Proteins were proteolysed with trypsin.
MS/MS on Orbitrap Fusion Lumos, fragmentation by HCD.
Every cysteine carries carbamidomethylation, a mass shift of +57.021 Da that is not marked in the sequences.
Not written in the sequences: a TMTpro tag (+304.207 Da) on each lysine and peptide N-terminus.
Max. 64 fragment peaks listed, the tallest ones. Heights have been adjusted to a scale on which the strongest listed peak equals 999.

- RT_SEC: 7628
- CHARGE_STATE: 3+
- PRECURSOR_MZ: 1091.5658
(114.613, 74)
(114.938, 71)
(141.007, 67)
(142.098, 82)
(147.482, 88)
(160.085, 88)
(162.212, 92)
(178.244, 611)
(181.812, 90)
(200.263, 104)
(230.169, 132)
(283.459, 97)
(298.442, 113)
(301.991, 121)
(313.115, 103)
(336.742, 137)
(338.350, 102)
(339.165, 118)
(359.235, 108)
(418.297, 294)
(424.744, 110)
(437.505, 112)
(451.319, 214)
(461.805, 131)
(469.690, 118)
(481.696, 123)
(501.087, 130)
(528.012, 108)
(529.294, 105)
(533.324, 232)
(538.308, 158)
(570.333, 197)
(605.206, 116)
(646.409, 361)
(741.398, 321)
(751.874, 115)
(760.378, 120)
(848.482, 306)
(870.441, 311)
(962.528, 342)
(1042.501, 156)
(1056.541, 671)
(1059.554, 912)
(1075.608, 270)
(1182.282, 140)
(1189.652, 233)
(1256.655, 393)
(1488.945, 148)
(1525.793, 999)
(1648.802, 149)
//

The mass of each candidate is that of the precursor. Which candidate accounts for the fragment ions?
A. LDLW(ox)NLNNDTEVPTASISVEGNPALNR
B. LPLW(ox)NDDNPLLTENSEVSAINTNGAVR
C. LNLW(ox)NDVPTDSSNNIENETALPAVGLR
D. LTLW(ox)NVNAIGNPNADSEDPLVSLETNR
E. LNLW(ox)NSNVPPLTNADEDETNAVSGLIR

Answer A: LDLW(ox)NLNNDTEVPTASISVEGNPALNR. Ion matches (b and y): 14 for A, 1 for B, 1 for C, 1 for D and 1 for E.

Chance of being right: 90%
Annotation: b_1 at 418.297, b_2 at 533.324, y_5 at 570.333, b_3 at 646.409, y_7 at 741.398, b_4 at 848.482, y_8 at 870.441, b_5 at 962.528, y_10 at 1056.541, b_6 at 1075.608, b_7 at 1189.652, y_12 at 1256.655, y_15 at 1525.793, b_11 at 1648.802